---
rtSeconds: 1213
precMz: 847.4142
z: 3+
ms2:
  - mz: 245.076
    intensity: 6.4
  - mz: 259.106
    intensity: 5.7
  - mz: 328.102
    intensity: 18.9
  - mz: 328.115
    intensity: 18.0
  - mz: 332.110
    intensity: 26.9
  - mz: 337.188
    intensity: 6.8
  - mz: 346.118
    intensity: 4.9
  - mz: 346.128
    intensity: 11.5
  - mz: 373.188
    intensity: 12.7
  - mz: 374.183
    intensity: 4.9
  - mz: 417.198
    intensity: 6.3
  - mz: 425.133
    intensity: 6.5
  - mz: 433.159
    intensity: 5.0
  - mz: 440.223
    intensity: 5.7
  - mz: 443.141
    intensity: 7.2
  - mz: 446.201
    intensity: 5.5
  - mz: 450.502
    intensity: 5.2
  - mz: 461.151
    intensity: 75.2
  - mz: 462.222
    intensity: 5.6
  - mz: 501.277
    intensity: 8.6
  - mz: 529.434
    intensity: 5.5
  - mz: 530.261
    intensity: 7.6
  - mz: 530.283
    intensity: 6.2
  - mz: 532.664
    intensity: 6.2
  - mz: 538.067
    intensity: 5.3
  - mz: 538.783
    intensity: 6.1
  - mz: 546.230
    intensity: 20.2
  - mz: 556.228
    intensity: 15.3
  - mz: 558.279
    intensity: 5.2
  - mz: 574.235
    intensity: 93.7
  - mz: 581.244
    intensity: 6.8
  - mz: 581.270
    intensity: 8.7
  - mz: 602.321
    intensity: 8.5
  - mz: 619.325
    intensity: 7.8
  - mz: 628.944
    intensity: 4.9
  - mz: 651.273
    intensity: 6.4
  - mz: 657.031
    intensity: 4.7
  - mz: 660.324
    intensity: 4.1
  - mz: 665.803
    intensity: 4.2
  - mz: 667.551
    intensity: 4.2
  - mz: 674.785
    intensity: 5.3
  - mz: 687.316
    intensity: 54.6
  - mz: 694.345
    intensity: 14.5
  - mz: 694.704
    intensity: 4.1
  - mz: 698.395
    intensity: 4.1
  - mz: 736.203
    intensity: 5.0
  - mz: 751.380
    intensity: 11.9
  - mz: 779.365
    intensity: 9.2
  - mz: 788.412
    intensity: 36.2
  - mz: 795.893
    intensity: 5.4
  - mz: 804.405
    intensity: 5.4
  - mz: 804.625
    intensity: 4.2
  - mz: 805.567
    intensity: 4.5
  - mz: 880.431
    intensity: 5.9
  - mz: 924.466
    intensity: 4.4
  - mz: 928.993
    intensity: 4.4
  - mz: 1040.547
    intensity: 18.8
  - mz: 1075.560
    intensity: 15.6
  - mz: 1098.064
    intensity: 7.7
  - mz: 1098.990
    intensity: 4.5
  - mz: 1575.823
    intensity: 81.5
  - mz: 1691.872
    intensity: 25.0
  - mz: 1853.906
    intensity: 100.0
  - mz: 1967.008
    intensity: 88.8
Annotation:
y4 581.27
y5 +I 694.35
y6 +G 751.38
y7++ +Q 440.22
y9 +PV 1075.56
y10++ +K 602.32
y13 +PQF 1575.82
y13++ 788.41
y15 +YD 1853.91
y16 +I 1967.01
y17++ +I 1040.55
y18++ +D 1098.06
y20+++ +SE 804.41
b3 +[Acetyl]-SSE 346.13
b4 +D 461.15
b5 +I 574.24
b6 +I 687.32
b3-H2O 328.12
b4-H2O 443.14
b5-H2O 556.23
a4 433.16
int. ED 245.08
int. SED 332.11
int. PQF 373.19
Proposed peptide: [Acetyl]-SSEDIIYDPQFKPVQGIYENR
P(correct): 0.99
Competing matches: none in contention
Modifications: acetylation on the N-terminus; Calculated mass: 2539.2231 Da; Precursor error: -0.9 ppm; Intensity explained: 73%; Bonds covered: 12 of 20; Protein match: Alpha-mannosidase (AMS1, P22855); Residues: 2-22; Taxon: Saccharomyces cerevisiae; Neutral mass: 2539.221 Da; Residues the ladder does not order: S2-E3, Y7-D8, P9-F11, P13-V14, Y18-R21

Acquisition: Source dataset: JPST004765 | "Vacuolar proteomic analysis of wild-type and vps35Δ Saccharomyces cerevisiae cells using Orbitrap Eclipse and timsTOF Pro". This sample is of Saccharomyces cerevisiae origin. The sample: strain: BY4741; material: isolated vacuoles; genotype: wild type; time: stationary phase. Enzyme used for proteolysis: trypsin.